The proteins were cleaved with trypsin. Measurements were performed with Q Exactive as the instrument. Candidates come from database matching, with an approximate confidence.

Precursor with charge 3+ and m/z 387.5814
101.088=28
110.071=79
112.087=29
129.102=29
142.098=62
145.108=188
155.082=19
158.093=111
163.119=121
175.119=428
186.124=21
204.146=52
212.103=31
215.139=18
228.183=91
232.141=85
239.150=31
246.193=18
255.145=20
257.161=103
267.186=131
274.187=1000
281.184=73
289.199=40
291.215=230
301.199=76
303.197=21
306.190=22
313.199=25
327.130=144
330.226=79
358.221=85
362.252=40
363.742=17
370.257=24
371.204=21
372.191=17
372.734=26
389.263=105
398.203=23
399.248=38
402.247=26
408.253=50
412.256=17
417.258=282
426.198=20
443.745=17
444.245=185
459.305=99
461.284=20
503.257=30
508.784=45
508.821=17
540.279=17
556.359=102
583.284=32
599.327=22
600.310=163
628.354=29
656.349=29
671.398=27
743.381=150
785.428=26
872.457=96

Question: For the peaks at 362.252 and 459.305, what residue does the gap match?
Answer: gap=97.053; residue=proline (P); residue mass=97.053

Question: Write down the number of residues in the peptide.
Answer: 7 residues.

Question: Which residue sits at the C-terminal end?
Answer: Lysine [K].

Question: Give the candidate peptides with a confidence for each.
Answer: [iTRAQ4plex]-STK[iTRAQ4plex]PPAK[iTRAQ4plex]
ID confidence: 95%
Runners-up: n/a

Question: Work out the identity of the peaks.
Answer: 145.108 is whole tag, 186.124 is y4+++, 204.146 is a1+, 232.141 is b1+, 274.187 is y1-NH3+, 291.215 is y1+, 303.197 is b3++, 362.252 is y2+, 459.305 is y3+, 556.359 is y4+